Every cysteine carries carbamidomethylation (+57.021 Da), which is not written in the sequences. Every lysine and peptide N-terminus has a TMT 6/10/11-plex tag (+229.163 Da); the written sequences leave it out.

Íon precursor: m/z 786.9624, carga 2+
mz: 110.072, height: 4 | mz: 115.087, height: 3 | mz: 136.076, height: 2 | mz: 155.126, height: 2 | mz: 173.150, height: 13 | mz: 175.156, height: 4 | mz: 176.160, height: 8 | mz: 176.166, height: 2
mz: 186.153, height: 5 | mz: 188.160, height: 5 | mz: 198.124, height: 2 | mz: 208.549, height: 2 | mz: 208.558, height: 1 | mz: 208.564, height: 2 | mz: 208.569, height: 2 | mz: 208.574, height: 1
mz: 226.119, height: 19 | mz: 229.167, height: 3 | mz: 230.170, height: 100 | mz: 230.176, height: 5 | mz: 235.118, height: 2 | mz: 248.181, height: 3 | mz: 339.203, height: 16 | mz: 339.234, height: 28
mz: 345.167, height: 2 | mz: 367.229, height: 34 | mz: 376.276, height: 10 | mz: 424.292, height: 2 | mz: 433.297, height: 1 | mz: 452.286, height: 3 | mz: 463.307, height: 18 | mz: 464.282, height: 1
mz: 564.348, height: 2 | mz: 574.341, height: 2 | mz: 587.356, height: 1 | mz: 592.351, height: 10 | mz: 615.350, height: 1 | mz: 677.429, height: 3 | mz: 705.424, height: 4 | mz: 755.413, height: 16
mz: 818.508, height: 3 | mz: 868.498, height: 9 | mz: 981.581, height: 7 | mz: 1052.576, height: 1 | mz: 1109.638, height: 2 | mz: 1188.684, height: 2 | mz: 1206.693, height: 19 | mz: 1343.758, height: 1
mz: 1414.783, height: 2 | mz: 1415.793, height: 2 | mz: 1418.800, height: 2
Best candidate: HPQLLYESK
Match probability: 0.99
Chemical formula: C67[13C]8H119N15[15N]2O19
Precursor mass error: +1.6 ppm
Intensity explained: 76%
Cleavages seen: 6 of 8
Precursor neutral mass: 1571.910 Da
Residues the ladder does not order: Q3-L4, Y6-E7
Assigned peaks: {"110.072": "imm H", "136.076": "imm Y", "198.124": "int PQ-CO", "226.119": "int PQ", "230.170": "whole tag", "339.203": "int PQL", "339.234": "a_1+", "367.229": "b_1+", "376.276": "y_1+", "452.286": "int PQLL", "463.307": "y_2+", "464.282": "b_2+", "564.348": "a_3+", "574.341": "y_3-H2O+", "615.350": "int PQLLY", "677.429": "a_4+", "705.424": "b_4+", "755.413": "y_4+", "818.508": "b_5+", "868.498": "y_5+", "1109.638": "y_7+", "1188.684": "y_8-H2O+", "1206.693": "y_8+"}

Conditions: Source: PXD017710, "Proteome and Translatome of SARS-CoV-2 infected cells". The sample was sourced from Homo sapiens. Recorded for this sample: run type: fraction series; material: cells; fraction: 5. Enzymatic digestion was performed using trypsin. The instrument in this experiment was Q Exactive HF; ions were fragmented by HCD.